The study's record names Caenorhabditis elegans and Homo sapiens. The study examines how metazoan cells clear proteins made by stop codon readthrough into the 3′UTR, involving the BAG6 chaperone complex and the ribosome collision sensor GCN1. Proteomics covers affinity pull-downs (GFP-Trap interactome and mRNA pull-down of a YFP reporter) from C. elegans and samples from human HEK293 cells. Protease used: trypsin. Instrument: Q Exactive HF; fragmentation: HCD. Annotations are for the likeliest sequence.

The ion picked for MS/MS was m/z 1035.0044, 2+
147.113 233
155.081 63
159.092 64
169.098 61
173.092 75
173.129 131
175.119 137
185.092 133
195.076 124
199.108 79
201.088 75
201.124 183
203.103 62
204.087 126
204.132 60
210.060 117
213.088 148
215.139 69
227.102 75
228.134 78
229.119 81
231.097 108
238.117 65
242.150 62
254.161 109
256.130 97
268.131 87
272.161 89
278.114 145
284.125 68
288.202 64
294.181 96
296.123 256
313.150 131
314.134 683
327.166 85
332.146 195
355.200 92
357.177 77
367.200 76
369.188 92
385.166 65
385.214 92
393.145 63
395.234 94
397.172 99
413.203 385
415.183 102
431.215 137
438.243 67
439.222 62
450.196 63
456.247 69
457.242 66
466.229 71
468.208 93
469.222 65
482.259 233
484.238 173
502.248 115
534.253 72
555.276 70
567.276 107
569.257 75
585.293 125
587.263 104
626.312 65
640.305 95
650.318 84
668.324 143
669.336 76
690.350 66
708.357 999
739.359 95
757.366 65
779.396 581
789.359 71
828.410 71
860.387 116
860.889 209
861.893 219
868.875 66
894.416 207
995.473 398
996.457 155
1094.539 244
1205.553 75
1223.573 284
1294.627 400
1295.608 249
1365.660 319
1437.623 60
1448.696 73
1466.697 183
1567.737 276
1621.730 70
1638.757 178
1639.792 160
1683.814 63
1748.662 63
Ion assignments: 147.11 y1; 155.08 int AT-H2O; 169.10 int AP; 173.09 int AT; 173.13 int TV-CO; 199.11 int PE-CO; 201.09 int AE; 201.12 int TV; 203.10 a2; 213.09 b2-H2O; 227.10 int PE; 229.12 int EV; 231.10 b2; 272.16 int TVA; 284.13 int DAP; 294.18 y2; 314.13 b3-H2O; 332.15 b3; 395.23 y3; 413.20 b4-H2O; 415.18 int PEST; 431.22 b4; 482.26 y4; 484.24 b5-H2O; 502.25 b5; 585.29 b6-H2O; 690.35 y6-H2O; 708.36 y6; 757.37 b8-H2O; 779.40 y7; 828.41 b9-H2O; 894.42 y8; 995.47 y9; 1094.54 y10; 1205.55 y11-H2O; 1223.57 y11; 1294.63 y12; 1365.66 y13; 1448.70 y14-H2O; 1466.70 y14; 1567.74 y15; 1621.73 y16-NH3; 1638.76 y16
Rank 1: ETTVATTAAEVTDAPESTFK
Confidence: 99%
Close rivals: none
Molecular formula: C88H141N21O36
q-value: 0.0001
Source protein: Uncharacterized protein C16C10.8 (C16C10.8, Q09464)
Organism: Caenorhabditis elegans
Precursor neutral mass: 2067.994 Da
Stretches of unproven order: E1-T2, P15-E16